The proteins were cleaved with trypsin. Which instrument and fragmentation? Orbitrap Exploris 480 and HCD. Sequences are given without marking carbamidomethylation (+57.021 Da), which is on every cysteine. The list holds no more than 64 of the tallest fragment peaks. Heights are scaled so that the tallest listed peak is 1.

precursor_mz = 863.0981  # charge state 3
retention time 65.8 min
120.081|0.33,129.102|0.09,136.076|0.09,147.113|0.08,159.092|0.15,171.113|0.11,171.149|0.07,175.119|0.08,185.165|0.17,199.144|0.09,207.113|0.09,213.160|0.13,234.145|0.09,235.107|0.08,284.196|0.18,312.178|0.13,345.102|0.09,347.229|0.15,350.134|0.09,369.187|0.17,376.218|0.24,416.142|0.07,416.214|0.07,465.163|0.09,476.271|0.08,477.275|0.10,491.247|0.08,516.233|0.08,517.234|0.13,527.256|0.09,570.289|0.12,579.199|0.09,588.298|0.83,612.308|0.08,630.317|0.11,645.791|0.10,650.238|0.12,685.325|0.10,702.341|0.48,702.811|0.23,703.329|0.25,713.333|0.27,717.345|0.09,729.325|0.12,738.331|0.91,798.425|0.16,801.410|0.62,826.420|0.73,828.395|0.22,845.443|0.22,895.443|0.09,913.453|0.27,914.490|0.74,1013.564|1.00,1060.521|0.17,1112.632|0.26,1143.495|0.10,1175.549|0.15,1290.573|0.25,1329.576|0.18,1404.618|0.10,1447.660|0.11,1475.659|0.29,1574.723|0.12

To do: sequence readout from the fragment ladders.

The neutral mass of the precursor (m/z 863.0981, 3+) is 2586.272 Da.

y ladder (C-terminus first), start = water + proton (19.018):
y1 147.113: +128.095 = K
y? 376.218: +229.105 = a gap consistent with Q + T
y? 491.247: +115.029 = D
y? 588.298: +97.051 = P
y? 702.341: +114.043 = N
y? 801.410: +99.069 = V
y? 914.490: +113.080 = L/I
y? 1013.564: +99.074 = V
y? 1112.632: +99.068 = V
Delta (MH+ - last y): 1474.65 = a gap (residues unknown)

b series read N-terminus first; origin at a proton (1.007):
b? 369.187: +368.180 = a gap (residues unknown)
b? 527.256: +158.069 = a gap consistent with A + S, or G + T
b? 713.333: +186.077 = W
b? 826.420: +113.087 = L/I
b? 913.453: +87.033 = S
b? 1060.521: +147.068 = F
b? 1175.549: +115.028 = D
b? 1290.573: +115.024 = D
b? 1404.618: +114.045 = N
b? 1475.659: +71.041 = A
b? 1574.723: +99.064 = V

What the steps support is <gap 368.180><gap 158.069>WLSFDDNAVVLVNPD<gap 229.105>K; they leave the rest open. L stands for leucine or isoleucine, which have the same mass.

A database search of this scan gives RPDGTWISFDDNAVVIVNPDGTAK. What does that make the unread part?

368.180: RPD, 368.181 by calculation
158.069: GT, 158.069 by calculation
229.105: GTA, 229.106 by calculation
Whole peptide: calculated 2586.271 Da, measured 2586.272.

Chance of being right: 99%
Peak annotations: y10+ at 1013.564, b13++ at 738.331, y6+ at 588.298, y9+ at 914.490, b7+ at 826.420, y8+ at 801.410, y7+ at 702.341, immonium F at 120.081, b13+ at 1475.659, b8+ at 913.453, b6+ at 713.333, y11+ at 1112.632, b11+ at 1290.573, y4+ at 376.218, b12++ at 702.811, b15-H2O++ at 828.395, internal VI-CO at 185.165, b3+ at 369.187, b9+ at 1060.521, a7+ at 798.425, immonium W at 159.092, b10+ at 1175.549, internal VI at 213.160, y6-H2O+ at 570.289, b13-H2O++ at 729.325, b14+ at 1574.723, a13+ at 1447.660, internal AV at 171.113, b11++ at 645.791, b12+ at 1404.618, b8-H2O+ at 895.443, internal SF-CO at 207.113, internal SFD at 350.134, internal SFDD at 465.163, y1-H2O+ at 129.102, b5+ at 527.256, internal DDN at 345.102, internal VV at 199.144, y5+ at 491.247, y1+ at 147.113, internal SF at 235.107, internal VV-CO at 171.149, internal DDNA at 416.142